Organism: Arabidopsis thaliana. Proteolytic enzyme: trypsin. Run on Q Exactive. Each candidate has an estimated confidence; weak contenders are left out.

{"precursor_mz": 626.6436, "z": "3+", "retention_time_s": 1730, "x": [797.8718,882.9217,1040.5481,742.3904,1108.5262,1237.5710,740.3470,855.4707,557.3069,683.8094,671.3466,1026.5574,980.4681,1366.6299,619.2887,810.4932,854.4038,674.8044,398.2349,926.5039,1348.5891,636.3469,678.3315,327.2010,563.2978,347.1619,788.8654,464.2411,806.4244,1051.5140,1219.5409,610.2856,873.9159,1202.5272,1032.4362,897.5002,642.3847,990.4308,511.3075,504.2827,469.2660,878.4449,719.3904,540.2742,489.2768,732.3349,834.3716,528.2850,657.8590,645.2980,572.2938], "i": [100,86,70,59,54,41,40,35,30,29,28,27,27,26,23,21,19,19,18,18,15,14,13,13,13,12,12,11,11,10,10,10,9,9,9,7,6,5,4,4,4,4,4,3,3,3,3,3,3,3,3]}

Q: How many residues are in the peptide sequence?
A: 17 residues long.

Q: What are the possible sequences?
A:
* LGIDLEEGAC[Propionamide]KDVSETK - high, 90%

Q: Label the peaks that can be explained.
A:
797.8718 → y(14)(2+)
882.9217 → y(16)(2+)
1108.5262 → y(10)
1237.5710 → y(11)
740.3470 → y(13)(2+)
683.8094 → y(12)(2+)
980.4681 → y(8)
1366.6299 → y(12)
619.2887 → y(11)(2+)
854.4038 → y(15)(2+)
674.8044 → y(12)-H2O(2+)
1348.5891 → y(12)-H2O
678.3315 → y(6)
563.2978 → y(5)
788.8654 → y(14)-H2O(2+)
464.2411 → y(4)
806.4244 → y(7)
1051.5140 → y(9)
1219.5409 → y(11)-H2O
610.2856 → y(11)-H2O(2+)
873.9159 → y(16)-H2O(2+)

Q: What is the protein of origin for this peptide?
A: T-complex protein 1 subunit theta (CCT8, Q94K05), residues 481 to 497.